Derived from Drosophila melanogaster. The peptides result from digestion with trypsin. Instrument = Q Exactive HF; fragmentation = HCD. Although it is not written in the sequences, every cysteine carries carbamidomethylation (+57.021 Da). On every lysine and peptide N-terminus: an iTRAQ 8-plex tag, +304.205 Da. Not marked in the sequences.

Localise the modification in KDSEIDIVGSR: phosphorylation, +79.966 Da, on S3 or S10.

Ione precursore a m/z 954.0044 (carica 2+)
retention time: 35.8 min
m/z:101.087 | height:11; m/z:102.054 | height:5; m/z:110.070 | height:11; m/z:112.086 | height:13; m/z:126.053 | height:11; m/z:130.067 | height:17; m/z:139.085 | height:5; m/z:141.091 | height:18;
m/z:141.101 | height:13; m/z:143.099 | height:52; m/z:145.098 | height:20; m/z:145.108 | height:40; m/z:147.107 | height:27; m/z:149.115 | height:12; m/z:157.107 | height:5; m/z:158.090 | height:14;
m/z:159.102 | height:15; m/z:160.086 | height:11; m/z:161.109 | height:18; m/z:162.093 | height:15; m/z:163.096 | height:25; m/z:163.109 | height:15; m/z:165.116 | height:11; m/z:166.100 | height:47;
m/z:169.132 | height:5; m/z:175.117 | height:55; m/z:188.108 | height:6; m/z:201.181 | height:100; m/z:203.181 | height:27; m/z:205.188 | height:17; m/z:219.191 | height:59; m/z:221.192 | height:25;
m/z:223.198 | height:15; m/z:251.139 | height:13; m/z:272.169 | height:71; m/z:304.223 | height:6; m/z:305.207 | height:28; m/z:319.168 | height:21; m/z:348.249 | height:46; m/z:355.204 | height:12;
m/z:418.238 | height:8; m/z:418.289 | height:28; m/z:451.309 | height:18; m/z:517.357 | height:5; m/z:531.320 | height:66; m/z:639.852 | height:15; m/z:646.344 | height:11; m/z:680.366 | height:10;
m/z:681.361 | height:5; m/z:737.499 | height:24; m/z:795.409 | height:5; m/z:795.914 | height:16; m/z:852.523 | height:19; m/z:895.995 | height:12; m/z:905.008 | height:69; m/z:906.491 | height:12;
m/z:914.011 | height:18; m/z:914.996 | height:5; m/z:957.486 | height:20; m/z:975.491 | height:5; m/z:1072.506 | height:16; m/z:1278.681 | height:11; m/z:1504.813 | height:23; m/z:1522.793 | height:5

Placement on S3 fits y3+ at 319.168, y5+ at 531.320 and y6+ at 646.344; placement on S10 does not. The modification lies on S3, hence KDS[+79.9663]EIDIVGSR.

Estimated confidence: almost certain
Identified fragments: y1+ at 175.12 | y3+ at 319.17 | y4+ at 418.24 | y5+ at 531.32 | y6+ at 646.34 | b1+ at 737.50 | b2+ at 852.52 | y1-H2O+ at 157.11 | y1-NH3+ at 158.09 | y9-H3PO4+ at 957.49 | y10-H3PO4+ at 1072.51 | b6-H3PO4+ at 1278.68 | b6-H3PO4++ at 639.85 | prec-H3PO4++ at 905.01 | immonium E at 102.05 | immonium R-NH3 at 112.09 | tag ion at 305.21